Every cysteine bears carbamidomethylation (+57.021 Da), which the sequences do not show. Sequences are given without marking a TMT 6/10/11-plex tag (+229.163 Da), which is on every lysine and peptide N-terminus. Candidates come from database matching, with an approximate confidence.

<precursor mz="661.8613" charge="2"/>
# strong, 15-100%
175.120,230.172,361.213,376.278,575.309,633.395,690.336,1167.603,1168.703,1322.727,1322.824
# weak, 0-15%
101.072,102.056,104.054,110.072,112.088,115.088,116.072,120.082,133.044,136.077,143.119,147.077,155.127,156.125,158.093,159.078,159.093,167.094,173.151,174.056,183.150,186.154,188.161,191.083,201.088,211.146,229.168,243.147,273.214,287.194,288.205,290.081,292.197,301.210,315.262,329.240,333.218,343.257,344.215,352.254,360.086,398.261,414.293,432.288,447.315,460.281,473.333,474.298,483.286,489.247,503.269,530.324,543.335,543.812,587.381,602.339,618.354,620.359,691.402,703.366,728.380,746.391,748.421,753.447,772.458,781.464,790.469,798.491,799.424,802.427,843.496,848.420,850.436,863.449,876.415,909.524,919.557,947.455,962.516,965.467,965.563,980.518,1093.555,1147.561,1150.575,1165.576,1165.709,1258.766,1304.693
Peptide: MVDDWAK (near certain)
Precursor mass error: -1.9 ppm
Matched intensity: 43%
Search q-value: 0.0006
Source protein: C4-dicarboxylate ABC transporter substrate-binding protein (H16_A1508, Q0KBI1)
Observed mass: 1321.708 Da
Cleavage: one end was not made by the enzyme
Residues whose order the peaks leave open: none
Annotation: M immonium at 104.05 | W immonium at 159.09 | tag ion at 230.17 | a(1) at 333.22 | b(1) at 361.21 | y(1) at 376.28 | a(2) at 432.29 | y(2) at 447.32 | b(2) at 460.28 | b(3) at 575.31 | y(3) at 633.40 | b(4) at 690.34 | y(4) at 748.42 | a(5) at 848.42 | y(5) at 863.45 | b(5) at 876.42 | b(6) at 947.46 | y(6) at 962.52 | parent at 1322.73

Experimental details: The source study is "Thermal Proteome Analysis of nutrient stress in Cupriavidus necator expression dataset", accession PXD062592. Species: Cupriavidus necator H16. Sample details: strain: H16; material: cells. Enzyme used for proteolysis: trypsin. Data were collected on Q Exactive. Charge deconvolution was applied to those fragments whose charge was readable.